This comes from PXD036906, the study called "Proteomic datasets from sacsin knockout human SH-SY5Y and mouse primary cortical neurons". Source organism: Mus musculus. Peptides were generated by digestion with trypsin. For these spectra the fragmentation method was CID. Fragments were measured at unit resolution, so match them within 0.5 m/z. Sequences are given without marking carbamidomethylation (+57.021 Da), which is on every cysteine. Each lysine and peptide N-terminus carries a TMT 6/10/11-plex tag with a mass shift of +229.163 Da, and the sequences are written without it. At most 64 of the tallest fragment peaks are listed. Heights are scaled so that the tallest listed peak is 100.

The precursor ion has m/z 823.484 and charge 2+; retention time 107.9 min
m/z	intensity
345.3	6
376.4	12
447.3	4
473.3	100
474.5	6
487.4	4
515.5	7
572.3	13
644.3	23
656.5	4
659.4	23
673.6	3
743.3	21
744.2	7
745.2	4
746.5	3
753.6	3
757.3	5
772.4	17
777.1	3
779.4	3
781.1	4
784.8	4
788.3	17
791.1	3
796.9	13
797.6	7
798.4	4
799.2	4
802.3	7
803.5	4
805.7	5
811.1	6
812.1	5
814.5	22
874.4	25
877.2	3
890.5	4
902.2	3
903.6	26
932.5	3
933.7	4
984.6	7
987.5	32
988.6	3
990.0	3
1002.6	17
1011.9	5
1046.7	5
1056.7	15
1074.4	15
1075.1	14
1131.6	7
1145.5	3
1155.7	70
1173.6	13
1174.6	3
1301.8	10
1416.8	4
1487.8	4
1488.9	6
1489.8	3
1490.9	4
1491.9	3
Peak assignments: y2 473.3, y2 13C 474.5, a3 487.4, y3 572.3, b4 644.3, y4 659.4, b5 743.3, b5 13C 744.2, y5 772.4, precursor-H2O²⁺ 814.5, b6 874.4, y6 903.6, y7-H2O 984.6, b7 987.5, b7 13C 988.6, y7 1002.6, y8 1131.6, b9-H2O 1155.7, b9 1173.6, b9 13C 1174.6, y10 1301.8
Peptide call: DGLEVMLSVPK
Confidence in the match: very high, 99%
Modifications: only the fixed ones; Elemental formula: C68[13C]8H130N14[15N]2O21S; Theoretical neutral mass: 1644.9526 Da; Observed mass: 1644.953 Da